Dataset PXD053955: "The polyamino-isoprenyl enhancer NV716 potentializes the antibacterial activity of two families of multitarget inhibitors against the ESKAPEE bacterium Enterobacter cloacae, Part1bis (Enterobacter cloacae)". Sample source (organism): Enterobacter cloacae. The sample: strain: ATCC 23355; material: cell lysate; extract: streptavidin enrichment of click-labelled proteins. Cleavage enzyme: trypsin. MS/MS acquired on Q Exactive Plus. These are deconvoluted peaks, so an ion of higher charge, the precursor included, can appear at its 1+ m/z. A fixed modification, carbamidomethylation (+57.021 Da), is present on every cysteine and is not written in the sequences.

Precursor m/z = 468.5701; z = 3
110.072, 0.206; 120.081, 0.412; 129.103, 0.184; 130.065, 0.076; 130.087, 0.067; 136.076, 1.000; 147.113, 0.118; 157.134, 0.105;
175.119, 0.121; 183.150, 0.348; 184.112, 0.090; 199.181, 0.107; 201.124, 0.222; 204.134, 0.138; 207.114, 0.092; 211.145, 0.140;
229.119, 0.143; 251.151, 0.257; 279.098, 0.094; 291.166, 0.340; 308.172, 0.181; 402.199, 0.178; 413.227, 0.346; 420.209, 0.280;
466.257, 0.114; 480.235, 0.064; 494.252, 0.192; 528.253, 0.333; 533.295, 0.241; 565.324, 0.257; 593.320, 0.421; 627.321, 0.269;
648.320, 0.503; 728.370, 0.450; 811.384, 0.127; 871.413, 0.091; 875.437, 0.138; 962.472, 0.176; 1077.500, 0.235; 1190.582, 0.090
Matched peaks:
110.072: imm H
129.103: y1-H2O
130.087: y1-NH3
136.076: imm Y
147.113: y1
201.124: DI-CO internal
204.134: y2
229.119: DI internal
251.151: b2
279.098: YD internal
291.166: y3
308.172: b3
402.199: y4-H2O
420.209: y4
466.257: a4
480.235: HGWV internal
494.252: b4
533.295: y5
565.324: a5
593.320: b5
648.320: y6
811.384: y7
871.413: b7
Proposed sequence: LHGWVYDIESGK (confident)
PTMs: none; Elemental formula: C65H94N16O19; Calculated monoisotopic mass: 1402.6881 Da; Mass error: +0.3 ppm; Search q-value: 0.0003; Neutral mass: 1402.688 Da; Order not shown by the fragments: L1-H2